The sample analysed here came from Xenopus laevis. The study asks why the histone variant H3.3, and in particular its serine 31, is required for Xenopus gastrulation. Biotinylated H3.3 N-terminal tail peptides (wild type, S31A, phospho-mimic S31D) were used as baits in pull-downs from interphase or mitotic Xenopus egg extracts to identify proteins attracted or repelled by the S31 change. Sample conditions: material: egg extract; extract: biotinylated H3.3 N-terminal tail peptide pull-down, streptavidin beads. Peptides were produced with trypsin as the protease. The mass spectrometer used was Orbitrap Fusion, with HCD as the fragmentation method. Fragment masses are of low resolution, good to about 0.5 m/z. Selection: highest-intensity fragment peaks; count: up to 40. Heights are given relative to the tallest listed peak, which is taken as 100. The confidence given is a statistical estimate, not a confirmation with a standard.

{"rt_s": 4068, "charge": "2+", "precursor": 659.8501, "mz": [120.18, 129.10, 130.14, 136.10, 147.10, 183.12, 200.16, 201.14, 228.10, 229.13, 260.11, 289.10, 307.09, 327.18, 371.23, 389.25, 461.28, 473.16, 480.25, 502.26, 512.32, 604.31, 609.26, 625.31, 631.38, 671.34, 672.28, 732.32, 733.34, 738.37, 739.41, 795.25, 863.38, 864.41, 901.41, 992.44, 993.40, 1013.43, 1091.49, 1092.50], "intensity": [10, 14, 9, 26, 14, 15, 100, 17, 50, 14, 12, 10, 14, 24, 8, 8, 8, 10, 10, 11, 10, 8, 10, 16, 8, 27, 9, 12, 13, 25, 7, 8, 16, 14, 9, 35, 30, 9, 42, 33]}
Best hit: NLVEMTELEIK (prob. 0.99)
Modified residues: none
Mass error: +0.5 ppm
Matched intensity: 60%
Backbone bonds with an ion: 9 of 10
Observed mass: 1317.686 Da
Order not shown by the fragments: N1-L2
Peak identities:
129.10 → y1-H2O+
147.10 → y1+
200.16 → a2+
228.10 → b2+
260.11 → y2+
307.09 → y5-H2O++
327.18 → b3+
371.23 → y3-H2O+
389.25 → y3+
502.26 → y4+
631.38 → y5+
671.34 → b6-NH3+
672.28 → b6-NH3+ iso1
732.32 → y6+
863.38 → y7+
992.44 → y8+
1091.49 → y9+
1092.50 → y9+ iso1